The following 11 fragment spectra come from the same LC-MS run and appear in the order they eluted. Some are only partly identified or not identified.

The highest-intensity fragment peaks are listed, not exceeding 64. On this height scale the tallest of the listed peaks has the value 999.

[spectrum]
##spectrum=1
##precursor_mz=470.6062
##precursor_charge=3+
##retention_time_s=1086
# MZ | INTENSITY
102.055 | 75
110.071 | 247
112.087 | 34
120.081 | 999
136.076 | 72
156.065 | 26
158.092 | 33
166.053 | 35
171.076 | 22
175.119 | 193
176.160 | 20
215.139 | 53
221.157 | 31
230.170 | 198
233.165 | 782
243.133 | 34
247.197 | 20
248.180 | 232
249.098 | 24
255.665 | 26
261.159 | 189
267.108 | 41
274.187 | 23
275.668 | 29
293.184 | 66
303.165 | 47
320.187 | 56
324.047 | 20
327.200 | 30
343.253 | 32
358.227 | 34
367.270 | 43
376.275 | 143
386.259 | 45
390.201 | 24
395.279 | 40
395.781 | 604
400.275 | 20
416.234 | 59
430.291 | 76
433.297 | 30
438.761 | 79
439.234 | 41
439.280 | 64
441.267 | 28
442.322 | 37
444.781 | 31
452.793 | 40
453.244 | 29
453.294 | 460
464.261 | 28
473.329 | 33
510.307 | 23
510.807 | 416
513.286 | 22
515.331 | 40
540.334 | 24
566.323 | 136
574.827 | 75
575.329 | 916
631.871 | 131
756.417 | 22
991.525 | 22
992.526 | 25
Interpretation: not identified
Neutral mass: 1408.797 Da

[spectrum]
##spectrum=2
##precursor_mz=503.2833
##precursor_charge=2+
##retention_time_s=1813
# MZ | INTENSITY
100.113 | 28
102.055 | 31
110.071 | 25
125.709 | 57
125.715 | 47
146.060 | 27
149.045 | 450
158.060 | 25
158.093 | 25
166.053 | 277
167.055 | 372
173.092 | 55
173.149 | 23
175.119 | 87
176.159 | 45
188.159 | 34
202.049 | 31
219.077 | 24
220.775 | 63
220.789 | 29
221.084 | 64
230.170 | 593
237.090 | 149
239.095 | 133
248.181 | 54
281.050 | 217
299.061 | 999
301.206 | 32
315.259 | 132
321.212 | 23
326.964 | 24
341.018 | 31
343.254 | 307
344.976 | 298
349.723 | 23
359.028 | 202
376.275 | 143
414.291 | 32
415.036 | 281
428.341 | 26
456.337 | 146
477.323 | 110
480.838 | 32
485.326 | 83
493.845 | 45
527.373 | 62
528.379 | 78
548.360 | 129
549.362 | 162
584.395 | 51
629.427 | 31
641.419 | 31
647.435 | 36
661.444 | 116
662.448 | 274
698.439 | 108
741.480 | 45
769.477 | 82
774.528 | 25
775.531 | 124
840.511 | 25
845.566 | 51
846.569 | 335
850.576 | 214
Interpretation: [TMT6plex]-ALAVGGAAM[Oxidation]
Match confidence: probable, 90%
Precursor mass error: -0.7 ppm | Intensity explained: 20% | Neutral mass: 1004.552 Da | Termini: one end was not made by the enzyme
Peak identities: cleaved tag at 230.170; y1 at 166.053; y2 at 237.090; b6 at 698.439; b3 at 485.326; b7 at 769.477; y2-CH4SO at 173.092; b4 at 584.395; a7 at 741.480; b2 at 414.291; b1 at 301.206; b5 at 641.419; y1-CH4SO at 102.055; b8 at 840.511

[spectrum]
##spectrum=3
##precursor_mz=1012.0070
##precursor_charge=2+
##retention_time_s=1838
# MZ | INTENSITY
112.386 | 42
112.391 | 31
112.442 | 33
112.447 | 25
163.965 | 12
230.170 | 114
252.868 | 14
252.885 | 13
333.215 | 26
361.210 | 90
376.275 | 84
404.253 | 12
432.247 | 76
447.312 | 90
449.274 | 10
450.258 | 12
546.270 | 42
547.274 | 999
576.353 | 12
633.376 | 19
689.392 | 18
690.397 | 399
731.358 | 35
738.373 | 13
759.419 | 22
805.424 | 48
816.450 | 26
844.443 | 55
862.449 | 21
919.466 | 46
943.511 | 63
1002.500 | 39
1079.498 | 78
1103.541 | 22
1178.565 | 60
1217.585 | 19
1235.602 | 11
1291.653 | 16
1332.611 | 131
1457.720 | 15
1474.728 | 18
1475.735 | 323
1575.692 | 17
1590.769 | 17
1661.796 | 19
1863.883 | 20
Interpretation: [TMT6plex]-MADPSIVC[Carbamidomethyl]GGN[Deamidated]GGEAK[TMT6plex] at M+1
Match confidence: probable, 90%
Intensity explained: 90% | Taxon: Oceanidesulfovibrio marinus | Neutral mass: 2021.999 Da (M+1 peak)
Peak identities: b3 at 547.274; y5 at 690.397; y13 at 1475.735; b11 at 1332.611; cleaved tag at 230.170; b1 at 361.210; y2 at 447.312; y1 at 376.275; y9 at 1079.498; b2 at 432.247; b7 at 943.511; y10 at 1178.565; b6 at 844.443; y6 at 805.424; y8 at 919.466; parent-H2O 2+ at 1002.500; b5 at 731.358; a6 at 816.450; a1 at 333.215; b8 at 1103.541; y7 at 862.449; b10 at 1217.585; y4 at 633.376; y15 at 1661.796; y14 at 1590.769; b14 at 1575.692; y11 at 1291.653; y13-H2O at 1457.720; y13 2+ at 738.373; a2 at 404.253; y3 at 576.353

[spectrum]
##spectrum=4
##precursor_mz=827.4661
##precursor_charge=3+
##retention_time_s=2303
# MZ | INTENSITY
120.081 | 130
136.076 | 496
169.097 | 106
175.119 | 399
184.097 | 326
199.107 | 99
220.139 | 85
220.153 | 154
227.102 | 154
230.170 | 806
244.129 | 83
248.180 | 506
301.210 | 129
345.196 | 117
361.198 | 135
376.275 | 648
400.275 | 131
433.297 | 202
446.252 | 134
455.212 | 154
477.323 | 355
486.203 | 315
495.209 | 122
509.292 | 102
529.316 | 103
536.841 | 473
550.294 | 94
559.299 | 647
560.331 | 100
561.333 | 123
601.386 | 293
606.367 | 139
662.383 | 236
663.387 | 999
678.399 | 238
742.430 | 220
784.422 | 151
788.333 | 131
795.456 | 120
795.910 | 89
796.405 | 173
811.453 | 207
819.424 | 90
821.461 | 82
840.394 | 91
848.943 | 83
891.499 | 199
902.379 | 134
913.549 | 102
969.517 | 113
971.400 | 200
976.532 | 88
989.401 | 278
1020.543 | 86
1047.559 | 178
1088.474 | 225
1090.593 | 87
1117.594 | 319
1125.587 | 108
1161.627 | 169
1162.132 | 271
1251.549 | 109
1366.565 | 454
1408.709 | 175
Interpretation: [TMT6plex]-AVESVK[TMT6plex]PADD[Dehydrated]DELAGVGIVR
Match confidence: possible, 45%
Other candidates: [TMT6plex]-AVESVK[TMT6plex]PADDD[Dehydrated]ELAGVGIVR - possible, 45%
The site of the modification is ambiguous.
Taxon: Oceanidesulfovibrio marinus | Neutral mass: 2479.376 Da
Peak identities under the best match: cleaved tag at 230.170; b6 2+ at 536.841; y1 at 175.119; b9 2+ at 678.399; b17 2+ at 1047.559; y14 at 1408.709; b11 2+ at 784.422; b2 at 400.275; b1 at 301.210; b15 2+ at 969.517; y11 at 1125.587; b3 at 529.316; y9 at 913.549; y17 2+ at 976.532; y19 2+ at 1090.593; b12 2+ at 848.943; parent-H2O 3+ at 821.461

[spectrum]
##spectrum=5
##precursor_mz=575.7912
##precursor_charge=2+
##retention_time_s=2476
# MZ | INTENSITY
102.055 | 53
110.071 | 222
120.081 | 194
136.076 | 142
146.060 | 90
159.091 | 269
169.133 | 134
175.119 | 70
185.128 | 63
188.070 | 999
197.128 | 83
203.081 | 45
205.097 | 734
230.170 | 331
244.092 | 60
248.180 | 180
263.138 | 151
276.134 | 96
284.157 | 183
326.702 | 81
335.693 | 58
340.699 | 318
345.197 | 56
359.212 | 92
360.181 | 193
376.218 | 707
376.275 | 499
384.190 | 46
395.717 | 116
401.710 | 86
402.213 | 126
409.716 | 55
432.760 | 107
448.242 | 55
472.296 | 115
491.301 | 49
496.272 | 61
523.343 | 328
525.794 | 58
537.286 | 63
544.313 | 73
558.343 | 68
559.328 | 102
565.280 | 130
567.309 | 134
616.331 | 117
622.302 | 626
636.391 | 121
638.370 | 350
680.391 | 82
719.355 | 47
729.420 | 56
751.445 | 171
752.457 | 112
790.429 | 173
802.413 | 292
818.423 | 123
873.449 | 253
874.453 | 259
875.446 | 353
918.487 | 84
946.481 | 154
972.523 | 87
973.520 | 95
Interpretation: [TMT6plex]-DGYGPVGAW
Match confidence: confident, 99%
Precursor mass error: +1.8 ppm | Intensity explained: 31% | Taxon: Oceanidesulfovibrio marinus | Neutral mass: 1149.568 Da | Termini: one end was not made by the enzyme
Peak identities: y1 at 205.097; b4 at 622.302; b7 at 875.446; cleaved tag at 230.170; imm(W) at 159.091; a6 at 790.429; b8 at 946.481; imm(Y) at 136.076; b3 at 565.280; b2 at 402.213; b6 at 818.423; y2 at 276.134; a8 at 918.487; a3 at 537.286; b1 at 345.197; b5 at 719.355

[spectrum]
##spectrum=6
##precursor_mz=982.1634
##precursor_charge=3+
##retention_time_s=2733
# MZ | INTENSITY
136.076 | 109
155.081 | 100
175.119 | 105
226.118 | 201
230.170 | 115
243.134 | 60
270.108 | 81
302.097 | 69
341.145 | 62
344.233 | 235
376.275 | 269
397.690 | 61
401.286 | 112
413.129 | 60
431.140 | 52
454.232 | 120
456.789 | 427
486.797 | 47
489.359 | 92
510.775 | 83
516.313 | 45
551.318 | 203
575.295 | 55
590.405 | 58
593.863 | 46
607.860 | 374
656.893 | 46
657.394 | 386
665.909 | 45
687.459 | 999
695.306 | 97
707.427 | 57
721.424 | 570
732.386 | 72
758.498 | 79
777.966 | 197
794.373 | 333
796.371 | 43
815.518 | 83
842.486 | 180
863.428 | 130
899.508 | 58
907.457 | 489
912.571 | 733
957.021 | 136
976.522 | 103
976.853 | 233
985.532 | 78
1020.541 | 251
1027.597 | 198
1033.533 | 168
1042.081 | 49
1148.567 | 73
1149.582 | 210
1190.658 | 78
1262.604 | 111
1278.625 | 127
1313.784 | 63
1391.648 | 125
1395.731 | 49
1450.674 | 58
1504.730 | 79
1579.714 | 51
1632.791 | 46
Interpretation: [TMT6plex]-SSC[Carbamidomethyl]MVILEEGDEGTYDP[Oxidation]GAPTLK[TMT6plex] at M+1
Match confidence: probable, 90%
Intensity explained: 39% | Neutral mass: 2943.468 Da (M+1 peak)
Peak identities: y4 at 687.459; b6 at 907.457; b5 at 794.373; y1 at 376.275; b7 at 1020.541; y4 2+ at 344.233; b8 at 1149.582; int(GAP) at 226.118; b9 at 1278.625; cleaved tag at 230.170; imm(Y) at 136.076; b4 at 695.306; y2 at 489.359; y6 at 815.518; y5 at 758.498; int(EGD) at 302.097; y3 at 590.405; b11 at 1450.674; int(EEGD) at 431.140; b12 at 1579.714

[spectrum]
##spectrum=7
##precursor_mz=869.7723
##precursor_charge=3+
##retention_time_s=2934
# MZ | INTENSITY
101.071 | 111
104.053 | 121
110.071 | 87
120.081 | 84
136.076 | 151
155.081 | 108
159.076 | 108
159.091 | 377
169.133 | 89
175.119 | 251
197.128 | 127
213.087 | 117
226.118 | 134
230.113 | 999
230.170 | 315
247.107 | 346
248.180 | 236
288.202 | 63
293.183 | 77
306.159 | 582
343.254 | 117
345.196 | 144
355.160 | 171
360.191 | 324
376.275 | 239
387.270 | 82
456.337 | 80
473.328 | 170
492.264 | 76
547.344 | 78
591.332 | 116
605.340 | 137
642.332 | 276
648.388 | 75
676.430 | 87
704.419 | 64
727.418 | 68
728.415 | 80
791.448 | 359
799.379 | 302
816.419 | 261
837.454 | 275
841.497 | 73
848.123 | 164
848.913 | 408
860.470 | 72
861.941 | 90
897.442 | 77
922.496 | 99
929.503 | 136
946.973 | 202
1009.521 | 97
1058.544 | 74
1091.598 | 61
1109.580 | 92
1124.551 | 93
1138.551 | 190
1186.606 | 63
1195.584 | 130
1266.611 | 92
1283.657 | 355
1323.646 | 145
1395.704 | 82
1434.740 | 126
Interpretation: [TMT6plex]-LLGYDMSN[Deamidated]AQPGAELGQEDVLR at M+1
Match confidence: probable, 90%
Intensity explained: 34% | Taxon: Oceanidesulfovibrio marinus | Neutral mass: 2606.295 Da (M+1 peak)
Peak identities: b5 at 791.448; y12 at 1283.657; cleaved tag at 230.170; y12 2+ at 642.332; y7 at 816.419; y1 at 175.119; int(PGAE) at 355.160; imm(Y) at 136.076; b10 at 1323.646; y8 at 929.503; int(PGA) at 226.118; b9 at 1195.584; imm(M) at 104.053; b1 at 343.254; imm(Q) at 101.071; b6 at 922.496; b7 at 1009.521; b8 at 1124.551; y3 at 387.270; b2 at 456.337; y9 at 1058.544; y11 at 1186.606; y2 at 288.202

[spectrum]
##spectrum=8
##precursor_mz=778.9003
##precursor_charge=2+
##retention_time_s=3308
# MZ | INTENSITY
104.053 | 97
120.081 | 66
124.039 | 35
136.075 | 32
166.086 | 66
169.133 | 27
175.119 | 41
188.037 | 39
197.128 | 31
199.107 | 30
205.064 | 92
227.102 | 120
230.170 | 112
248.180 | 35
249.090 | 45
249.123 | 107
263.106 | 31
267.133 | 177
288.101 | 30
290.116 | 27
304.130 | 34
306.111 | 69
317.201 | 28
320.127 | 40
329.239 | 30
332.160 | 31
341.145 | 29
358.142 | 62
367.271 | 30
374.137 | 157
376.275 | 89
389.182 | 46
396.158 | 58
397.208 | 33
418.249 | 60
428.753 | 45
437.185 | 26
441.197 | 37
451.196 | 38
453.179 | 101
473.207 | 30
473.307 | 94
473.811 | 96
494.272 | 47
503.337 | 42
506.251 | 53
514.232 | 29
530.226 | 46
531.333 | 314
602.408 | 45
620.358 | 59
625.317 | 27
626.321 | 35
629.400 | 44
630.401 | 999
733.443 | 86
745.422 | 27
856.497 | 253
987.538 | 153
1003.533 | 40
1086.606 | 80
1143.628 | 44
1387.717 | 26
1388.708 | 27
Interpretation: [TMT6plex]-STIVPEMVGM[Oxidation]TF
Match confidence: confident, 99%
Precursor mass error: +2.0 ppm | Intensity explained: 68% | Taxon: Oceanidesulfovibrio marinus | Neutral mass: 1555.786 Da | Termini: one end was not made by the enzyme
Peak identities: b4 at 630.401; b3 at 531.333; b6 at 856.497; y2 at 267.133; b7 at 987.538; int(PE) at 227.102; cleaved tag at 230.170; y2-H2O at 249.123; y4-H2O at 453.179; imm(M) at 104.053; int(GM[Oxidation]) at 205.064; b8 at 1086.606; int(GM[Oxidation]T) at 306.111; y1 at 166.086; imm(F) at 120.081; int(PEM) at 358.142; b2 at 418.249; y3-H2O at 396.158; a4 at 602.408; int(M[Oxidation]T) at 249.090; b9 at 1143.628; a3 at 503.337; int(VGM[Oxidation]) at 304.130; int(VP) at 197.128; int(PE-CO) at 199.107; int(GM[Oxidation]T-H2O) at 288.101; int(PEMVG) at 514.232; b1 at 317.201; int(VP-CO) at 169.133

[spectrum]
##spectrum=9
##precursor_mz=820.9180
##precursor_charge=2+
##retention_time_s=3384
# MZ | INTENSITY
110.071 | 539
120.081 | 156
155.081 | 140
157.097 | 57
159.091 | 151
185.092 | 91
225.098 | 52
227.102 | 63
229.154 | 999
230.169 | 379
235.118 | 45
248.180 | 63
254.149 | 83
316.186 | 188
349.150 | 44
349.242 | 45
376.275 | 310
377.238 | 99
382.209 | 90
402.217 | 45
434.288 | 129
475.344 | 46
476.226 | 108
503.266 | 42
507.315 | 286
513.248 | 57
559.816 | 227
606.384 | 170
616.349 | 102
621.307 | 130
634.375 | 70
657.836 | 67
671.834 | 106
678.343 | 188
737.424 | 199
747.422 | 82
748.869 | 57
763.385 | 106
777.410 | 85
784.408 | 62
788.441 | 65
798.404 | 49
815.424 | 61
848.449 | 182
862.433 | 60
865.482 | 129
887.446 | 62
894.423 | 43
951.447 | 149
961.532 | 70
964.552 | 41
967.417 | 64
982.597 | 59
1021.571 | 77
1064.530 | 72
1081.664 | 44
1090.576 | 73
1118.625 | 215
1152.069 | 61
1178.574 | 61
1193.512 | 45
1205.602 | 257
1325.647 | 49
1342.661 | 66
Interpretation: [TMT6plex]-GDTIM[Oxidation]MGIGGFSPL
Match confidence: confident, 99%
Precursor mass error: +3.8 ppm | Intensity explained: 31% | Taxon: Oceanidesulfovibrio marinus | Neutral mass: 1639.821 Da | Termini: one end was not made by the enzyme
Peak identities: y2 at 229.154; cleaved tag at 230.169; y3 at 316.186; imm(F) at 120.081; b7 at 951.447; b5 at 763.385; b4 at 616.349; b8 at 1064.530; b7-CH4SO at 887.446; b10 at 1178.574; b11 at 1325.647; b2 at 402.217; int(GGFS) at 349.150; b6 at 894.423; b3 at 503.266

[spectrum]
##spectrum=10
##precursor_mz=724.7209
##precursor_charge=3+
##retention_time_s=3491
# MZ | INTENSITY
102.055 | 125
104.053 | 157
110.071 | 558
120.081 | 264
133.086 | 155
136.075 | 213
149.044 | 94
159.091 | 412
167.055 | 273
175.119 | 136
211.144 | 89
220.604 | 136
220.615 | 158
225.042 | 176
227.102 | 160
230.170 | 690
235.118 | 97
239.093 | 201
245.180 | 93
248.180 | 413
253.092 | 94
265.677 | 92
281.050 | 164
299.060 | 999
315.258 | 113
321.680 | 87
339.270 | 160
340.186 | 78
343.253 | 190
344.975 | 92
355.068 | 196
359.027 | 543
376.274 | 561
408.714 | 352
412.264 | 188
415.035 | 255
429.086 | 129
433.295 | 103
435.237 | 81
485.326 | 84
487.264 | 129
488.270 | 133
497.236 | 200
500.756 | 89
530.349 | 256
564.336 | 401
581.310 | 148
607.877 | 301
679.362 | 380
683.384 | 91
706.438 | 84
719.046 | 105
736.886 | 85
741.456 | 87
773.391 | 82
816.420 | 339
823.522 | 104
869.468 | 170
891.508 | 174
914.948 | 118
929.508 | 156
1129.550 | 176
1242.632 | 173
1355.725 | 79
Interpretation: [TMT6plex]-LPENWMEILHDGMK[TMT6plex] at M+1
Match confidence: confident, 99%
Intensity explained: 40% | Taxon: Oceanidesulfovibrio marinus | Neutral mass: 2171.141 Da (M+1 peak)
Peak identities: cleaved tag at 230.170; y1 at 376.274; imm(H) at 110.071; imm(W) at 159.091; y3 at 564.336; y4 at 679.362; y5 2+ at 408.714; y5 at 816.420; b1 at 343.253; b7 at 1129.550; b8 at 1242.632; b5 at 869.468; imm(M) at 104.053; y6 at 929.508; imm(E) at 102.055; y13 2+ at 914.948; a1 at 315.258; b4 at 683.384; b9 at 1355.725; y4 2+ at 340.186

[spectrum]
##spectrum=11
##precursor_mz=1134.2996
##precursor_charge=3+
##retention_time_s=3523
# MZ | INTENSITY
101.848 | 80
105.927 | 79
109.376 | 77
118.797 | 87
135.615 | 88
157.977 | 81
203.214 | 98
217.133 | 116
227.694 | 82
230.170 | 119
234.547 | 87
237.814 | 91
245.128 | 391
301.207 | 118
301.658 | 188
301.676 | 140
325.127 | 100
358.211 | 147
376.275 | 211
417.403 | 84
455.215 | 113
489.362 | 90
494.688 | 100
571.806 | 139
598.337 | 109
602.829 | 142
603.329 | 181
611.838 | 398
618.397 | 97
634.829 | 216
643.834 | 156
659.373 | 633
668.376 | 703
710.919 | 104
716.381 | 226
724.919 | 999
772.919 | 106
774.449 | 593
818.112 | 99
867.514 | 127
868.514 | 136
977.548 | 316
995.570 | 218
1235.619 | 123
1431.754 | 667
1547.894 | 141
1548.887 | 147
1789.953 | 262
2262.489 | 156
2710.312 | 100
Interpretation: [TMT6plex]-APILDGAQM[Oxidation]GSLLVPFIPVEEPFDEIK[TMT6plex] at M+1
Match confidence: probable, 90%
Intensity explained: 30% | Taxon: Oceanidesulfovibrio marinus | Neutral mass: 3399.877 Da (M+1 peak)
Peak identities: y10 at 1431.754; y6 at 977.548; y10 2+ at 716.381; b8 at 995.570; y1 at 376.275; y4-H2O 2+ at 358.211; b14-CH4SO iso1 at 1548.887; b14-CH4SO at 1547.894; b7 iso1 at 868.514; b7 at 867.514; cleaved tag at 230.170; b1 at 301.207; int(PVEE) at 455.215; y11 2+ at 772.919; y3 at 618.397; y2 at 489.362

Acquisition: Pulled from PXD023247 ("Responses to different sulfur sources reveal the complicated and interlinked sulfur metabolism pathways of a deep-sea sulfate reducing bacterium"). Species of origin: Oceanidesulfovibrio marinus. Digestion protease: trypsin. The measurements used Q Exactive Plus as the mass spectrometer and HCD for fragmentation.